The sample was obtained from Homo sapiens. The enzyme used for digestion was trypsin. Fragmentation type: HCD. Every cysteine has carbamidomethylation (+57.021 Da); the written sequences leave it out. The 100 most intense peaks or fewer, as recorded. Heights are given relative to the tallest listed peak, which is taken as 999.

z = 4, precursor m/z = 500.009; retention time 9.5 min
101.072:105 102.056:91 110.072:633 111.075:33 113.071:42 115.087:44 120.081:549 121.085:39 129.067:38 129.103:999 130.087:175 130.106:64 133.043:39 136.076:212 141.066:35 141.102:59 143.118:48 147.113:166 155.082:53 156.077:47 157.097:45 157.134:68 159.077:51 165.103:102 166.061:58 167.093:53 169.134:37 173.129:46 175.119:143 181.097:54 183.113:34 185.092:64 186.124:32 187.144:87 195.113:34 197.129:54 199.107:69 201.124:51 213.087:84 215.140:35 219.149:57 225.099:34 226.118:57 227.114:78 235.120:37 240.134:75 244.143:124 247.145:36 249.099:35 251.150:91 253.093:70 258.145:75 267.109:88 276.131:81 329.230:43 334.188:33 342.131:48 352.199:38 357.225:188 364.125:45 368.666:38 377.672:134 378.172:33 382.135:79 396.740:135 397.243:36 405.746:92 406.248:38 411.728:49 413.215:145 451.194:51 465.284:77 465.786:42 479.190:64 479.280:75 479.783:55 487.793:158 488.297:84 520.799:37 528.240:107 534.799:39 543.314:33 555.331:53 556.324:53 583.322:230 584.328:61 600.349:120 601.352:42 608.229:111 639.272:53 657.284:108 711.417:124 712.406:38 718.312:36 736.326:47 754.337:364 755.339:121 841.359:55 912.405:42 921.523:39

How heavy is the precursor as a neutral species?
1996.007 Da. Working: subtract the proton mass 1.00728 from the m/z, then multiply by 4.

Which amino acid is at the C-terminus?
Lysine (K)

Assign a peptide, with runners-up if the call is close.
SRIPEKVFQASPEDHEK
How sure: secure, 99%

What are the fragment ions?
101.072 is immonium Q, 102.056 is immonium E, 110.072 is immonium H, 111.075 is immonium H 13C, 120.081 is immonium F, 121.085 is immonium F 13C, 129.103 is y1-18, 130.087 is y1-17, 130.106 is y1-18 13C, 141.066 is int(AS-18), 147.113 is y1, 157.097 is int(SP-28), 159.077 is int(AS), 185.092 is int(SP), 219.149 is int(VF-28), 225.099 is int(DH-28), 227.114 is b2-17, 244.143 is b2, 247.145 is int(VF), 249.099 is int(HE-18), 253.093 is int(DH), 258.145 is y2-18, 267.109 is int(HE), 329.230 is a3, 342.131 is int(PED), 357.225 is b3, 364.125 is int(EDH-18), 368.666 is y6-18^2, 377.672 is y6^2, 378.172 is y6^2 13C, 382.135 is int(EDH), 396.740 is b7-18^2, 397.243 is b7-18^2 13C, 405.746 is b7^2, 406.248 is b7^2 13C, 413.215 is y3, 479.190 is int(PEDH), 479.280 is b8^2, 479.783 is b8^2 13C, 528.240 is y4, 534.799 is b9-17^2, 543.314 is b9^2, 583.322 is b5, 584.328 is b5 13C, 608.229 is int(PEDHE), 639.272 is y5-18, 657.284 is y5, 711.417 is b6, 736.326 is y6-18, 754.337 is y6, 755.339 is y6 13C, 912.405 is y8

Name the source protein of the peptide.
Large ribosomal subunit protein uL30m (MRPL30, Q8TCC3), residues 39 to 55.

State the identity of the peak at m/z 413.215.
What appears at m/z 413.215 is y3, namely the last 3 residues (HEK), charge 1+.

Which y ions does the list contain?
y1, y3, y4, y5, y6 and y8.